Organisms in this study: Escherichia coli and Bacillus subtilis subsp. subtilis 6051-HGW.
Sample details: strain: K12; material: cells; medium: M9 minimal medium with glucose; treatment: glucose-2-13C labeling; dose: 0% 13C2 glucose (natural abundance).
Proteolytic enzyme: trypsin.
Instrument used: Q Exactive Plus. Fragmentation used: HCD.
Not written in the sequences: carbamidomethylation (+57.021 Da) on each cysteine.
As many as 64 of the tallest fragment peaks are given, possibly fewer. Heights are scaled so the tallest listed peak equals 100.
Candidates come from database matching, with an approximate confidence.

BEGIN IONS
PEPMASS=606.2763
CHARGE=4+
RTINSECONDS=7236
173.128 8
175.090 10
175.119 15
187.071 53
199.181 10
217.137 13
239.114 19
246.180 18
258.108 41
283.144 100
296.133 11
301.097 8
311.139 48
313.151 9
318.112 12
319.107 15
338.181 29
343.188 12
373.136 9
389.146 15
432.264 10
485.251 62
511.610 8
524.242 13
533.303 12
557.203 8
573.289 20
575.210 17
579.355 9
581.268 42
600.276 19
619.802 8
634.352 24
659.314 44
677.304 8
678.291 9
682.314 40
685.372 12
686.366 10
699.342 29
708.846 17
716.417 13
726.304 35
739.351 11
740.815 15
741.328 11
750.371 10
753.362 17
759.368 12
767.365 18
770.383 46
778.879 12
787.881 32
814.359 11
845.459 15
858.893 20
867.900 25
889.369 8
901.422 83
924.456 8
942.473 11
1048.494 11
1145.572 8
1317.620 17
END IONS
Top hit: GEADAMICGTVGDYHEHFSVVK - 99%
Modified residues: only the fixed ones
Monoisotopic mass: 2421.0729 Da
Precursor error: +1.3 ppm
Cleavages seen: 15 of 21
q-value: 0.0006
Protein match: NADP-dependent malic enzyme (maeB, P76558)
Protein's organism: Escherichia coli
Labelled peaks: 246.180: y2, 173.128: y3++, 579.355: y5, 716.417: y6, 845.459: y7, 1145.572: y9, 573.289: y9++, 1317.620: y11, 659.314: y11++, 708.846: y12++, 759.368: y13++, 787.881: y14++, 867.900: y15++, 187.071: b2, 258.108: b3, 373.136: b4, 575.210: b6, 726.304: b20+++, 750.371: y13-H2O++, 778.879: y14-H2O++, 858.893: y15-H2O++, 557.203: b6-H2O, 301.097: int. CGT-H2O, 318.112: int. DAM, 319.107: int. CGT, 389.146: int. ADAM